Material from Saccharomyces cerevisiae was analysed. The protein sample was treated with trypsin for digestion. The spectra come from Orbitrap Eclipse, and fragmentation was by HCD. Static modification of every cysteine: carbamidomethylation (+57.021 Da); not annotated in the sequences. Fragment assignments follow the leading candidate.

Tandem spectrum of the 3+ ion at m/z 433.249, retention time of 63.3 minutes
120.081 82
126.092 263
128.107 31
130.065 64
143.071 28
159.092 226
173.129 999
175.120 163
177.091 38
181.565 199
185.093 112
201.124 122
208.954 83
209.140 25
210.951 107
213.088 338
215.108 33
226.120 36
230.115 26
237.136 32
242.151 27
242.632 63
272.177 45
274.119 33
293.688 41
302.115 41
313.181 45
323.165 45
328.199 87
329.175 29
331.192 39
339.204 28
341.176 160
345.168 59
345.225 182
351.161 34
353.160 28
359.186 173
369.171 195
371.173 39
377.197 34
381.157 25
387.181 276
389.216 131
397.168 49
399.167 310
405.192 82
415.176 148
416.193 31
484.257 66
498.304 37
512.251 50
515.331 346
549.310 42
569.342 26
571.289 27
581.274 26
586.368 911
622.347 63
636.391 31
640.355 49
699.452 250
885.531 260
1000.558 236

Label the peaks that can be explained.
175.120 y1 +R, 345.225 y2 +K[+42.0106], 515.331 y3 +K[+42.0106], 586.368 y4 +A, 293.688 y4(2+), 699.452 y5 +I, 885.531 y6 +W, 1000.558 y7 +D, 549.310 y8(2+) +P, 201.124 b2 +SL, 328.199 y2-17, 498.304 y3-17, 569.342 y4-17, 581.274 b5-18, 173.129 a2, 185.093 int PD-28, 213.088 int PD, 242.151 int AK[+42.0106], 274.119 int DW-28, 302.115 int DW, 399.167 int PDW, 512.251 int LPDW, 126.092 K(ac)-17 immonium, 159.092 W immonium

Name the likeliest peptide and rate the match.
SLPDWIAK[+42.0106]K[+42.0106]R, probability 90%

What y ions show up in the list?
y1, y2, y3, y4, y5, y6, y7 and y8.

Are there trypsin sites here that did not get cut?
Missed cleavages: none.

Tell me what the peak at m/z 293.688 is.
Assignment for m/z 293.688: y4(2+), i.e. the last 4 residues (AKKR), charge 2+.

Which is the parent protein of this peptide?
Ribosome biogenesis protein ENP2 (ENP2, P48234), residues 24 to 33.